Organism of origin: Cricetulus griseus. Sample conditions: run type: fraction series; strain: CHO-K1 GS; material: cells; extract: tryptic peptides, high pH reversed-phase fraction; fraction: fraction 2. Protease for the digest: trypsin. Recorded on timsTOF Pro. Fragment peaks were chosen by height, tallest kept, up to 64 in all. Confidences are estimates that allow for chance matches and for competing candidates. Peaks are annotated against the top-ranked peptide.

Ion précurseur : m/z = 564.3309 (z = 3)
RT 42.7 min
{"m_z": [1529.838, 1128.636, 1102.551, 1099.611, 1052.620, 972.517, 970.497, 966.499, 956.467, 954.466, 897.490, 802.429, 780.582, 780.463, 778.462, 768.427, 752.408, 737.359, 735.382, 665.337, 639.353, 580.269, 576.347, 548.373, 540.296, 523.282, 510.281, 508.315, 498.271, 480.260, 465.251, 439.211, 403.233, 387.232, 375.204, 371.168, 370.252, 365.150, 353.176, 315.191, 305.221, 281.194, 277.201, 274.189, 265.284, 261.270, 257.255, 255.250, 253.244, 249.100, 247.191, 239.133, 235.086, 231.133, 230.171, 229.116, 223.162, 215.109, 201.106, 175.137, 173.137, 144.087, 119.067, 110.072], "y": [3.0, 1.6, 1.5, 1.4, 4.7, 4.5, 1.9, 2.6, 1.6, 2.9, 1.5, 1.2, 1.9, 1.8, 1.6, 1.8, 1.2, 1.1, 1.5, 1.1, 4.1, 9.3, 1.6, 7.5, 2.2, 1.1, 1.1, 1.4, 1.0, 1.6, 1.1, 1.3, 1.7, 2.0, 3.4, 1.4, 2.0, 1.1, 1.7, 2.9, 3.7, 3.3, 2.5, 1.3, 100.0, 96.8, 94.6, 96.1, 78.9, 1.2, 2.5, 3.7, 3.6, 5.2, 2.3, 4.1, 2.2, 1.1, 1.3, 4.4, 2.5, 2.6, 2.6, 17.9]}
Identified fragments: [(110.072, "Imm-H"), (274.189, "y2"), (403.233, "y3"), (540.296, "y4"), (576.347, "b5++"), (639.353, "y5"), (737.359, "y6-NH3"), (954.466, "y8"), (1052.620, "b4")]
Top hit: [+304.2071]-K[+304.2071]AEDVHEVR
Confidence in the match: fairly high, 90%
Molecular formula: C61[13C]14H125N17[15N]4O22; Calculated monoisotopic mass: 1689.9659 Da; Intensity explained: 6%; Cleavages seen: 5 of 8; Measured neutral mass: 1689.971 Da; Order taken from the database: A2-D4, V8-R9